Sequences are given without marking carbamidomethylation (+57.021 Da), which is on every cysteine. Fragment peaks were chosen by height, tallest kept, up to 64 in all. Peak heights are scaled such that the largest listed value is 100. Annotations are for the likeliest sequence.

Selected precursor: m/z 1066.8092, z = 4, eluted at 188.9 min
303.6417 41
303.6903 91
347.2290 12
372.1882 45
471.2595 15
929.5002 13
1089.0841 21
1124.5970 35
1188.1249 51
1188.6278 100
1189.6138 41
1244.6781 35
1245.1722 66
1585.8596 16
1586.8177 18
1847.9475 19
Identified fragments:
y3 347.2290
y14 1585.8596
y22++ 1188.1249
y23++ 1244.6781
b4 372.1882
b5 471.2595
y22++ isotope 1188.6278
y23++ isotope 1245.1722
What it could be:
- SGQVVDFDPDKIYQAILGAAQTVYVLDDALRQDLAQVTK	0.60
Measured neutral mass: 4263.208 Da

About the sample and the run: Sample origin: Streptococcus mutans serotype C. Sample conditions: material: cytoplasmic membrane; medium: Terleckyj defined medium; genotype: wild type. Digestion enzyme: trypsin. Data were collected on Q Exactive HF.